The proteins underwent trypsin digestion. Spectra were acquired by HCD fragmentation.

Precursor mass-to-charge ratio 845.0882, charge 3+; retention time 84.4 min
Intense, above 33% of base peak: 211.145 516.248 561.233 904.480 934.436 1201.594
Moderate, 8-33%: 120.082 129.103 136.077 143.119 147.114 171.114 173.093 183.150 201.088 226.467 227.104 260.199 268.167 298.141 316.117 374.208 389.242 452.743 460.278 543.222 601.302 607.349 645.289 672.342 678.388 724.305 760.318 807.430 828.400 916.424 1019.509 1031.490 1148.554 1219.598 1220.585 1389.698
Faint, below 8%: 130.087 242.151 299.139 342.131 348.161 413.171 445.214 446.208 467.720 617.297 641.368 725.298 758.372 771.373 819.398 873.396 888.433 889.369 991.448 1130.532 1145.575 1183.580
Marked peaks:
y1 147.11
y2 260.20
y3 389.24
y4 460.28
y5 607.35
y6 678.39
y7 807.43
y8 904.48
y8 2+ 452.74
y9 1019.51
y10 1148.55
y11 1219.60
y13 1389.70
b2 211.15
b3 374.21
b7 672.34
b9 934.44
b10 1031.49
b12 1201.59
y1-H2O 129.10
y1-NH3 130.09
b9-H2O 916.42
b12-H2O 1183.58
a2 183.15
int(LG-CO) 143.12
int(LG) 171.11
int(AE-CO) 173.09
int(AE) 201.09
int(PE) 227.10
int(GLA) 242.15
int(PLG) 268.17
int(PEA) 298.14
int(PGGS) 299.14
int(AED) 316.12
int(EDP) 342.13
int(AEDP) 413.17
int(PEAF) 445.21
int(PGGSF) 446.21
int(PEAFA) 516.25
int(PGGSFD) 561.23
int(PEAFAE) 645.29
immonium F 120.08
immonium Y 136.08
Interpretation: PLYPGGSFDPLGLAEDPEAFAELK (99%)
Molecular formula: C118H173N25O37 | Precursor mass error: +0.1 ppm | Intensity explained: 84% | Bonds covered: 18 of 23 | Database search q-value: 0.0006 | Precursor neutral mass: 2532.243 Da | Cleavage: one end was not made by the enzyme